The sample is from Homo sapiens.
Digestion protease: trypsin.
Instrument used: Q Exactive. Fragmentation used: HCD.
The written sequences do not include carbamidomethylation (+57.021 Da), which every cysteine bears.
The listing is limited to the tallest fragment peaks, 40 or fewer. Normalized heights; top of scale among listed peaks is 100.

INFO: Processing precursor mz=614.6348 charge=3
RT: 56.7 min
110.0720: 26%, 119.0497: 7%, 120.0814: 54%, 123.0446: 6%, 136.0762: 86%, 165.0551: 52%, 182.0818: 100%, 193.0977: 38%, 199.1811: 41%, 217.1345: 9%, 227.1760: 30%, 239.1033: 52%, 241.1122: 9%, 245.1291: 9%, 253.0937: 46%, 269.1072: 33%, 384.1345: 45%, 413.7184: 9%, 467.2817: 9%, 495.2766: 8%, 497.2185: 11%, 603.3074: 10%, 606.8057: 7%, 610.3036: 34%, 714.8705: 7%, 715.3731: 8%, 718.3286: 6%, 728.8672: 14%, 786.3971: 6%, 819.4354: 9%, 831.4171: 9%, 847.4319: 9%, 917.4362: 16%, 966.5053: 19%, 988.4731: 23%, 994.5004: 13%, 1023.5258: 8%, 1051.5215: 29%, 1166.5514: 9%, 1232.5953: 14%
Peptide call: IIMHDPFAMRPFFGY
Reliability: 0.99
PTMs: none | Chemical formula: C89H124N20O19S2 | Theoretical neutral mass: 1840.8793 Da | Precursor error: +1.8 ppm | Explained intensity: 74% | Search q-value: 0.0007 | Residues the ladder does not order: M3-H4, P6-F7, P11-F12
Marked peaks: H immonium at 110.0720 | F immonium at 120.0814 | Y immonium at 136.0762 | y1 at 182.0818 | a2 at 199.1811 | int(PF-28) at 217.1345 | b2 at 227.1760 | y2 at 239.1033 | int(MH-28) at 241.1122 | int(PF) at 245.1291 | int(HD) at 253.0937 | int(MH) at 269.1072 | int(MHD) at 384.1345 | a4 at 467.2817 | b4 at 495.2766 | int(IMHD) at 497.2185 | int(PFAMR) at 603.3074 | b10^2 at 606.8057 | b5 at 610.3036 | b12^2 at 728.8672 | y6 at 786.3971 | y7 at 917.4362 | y8 at 988.4731 | y10 at 1232.5953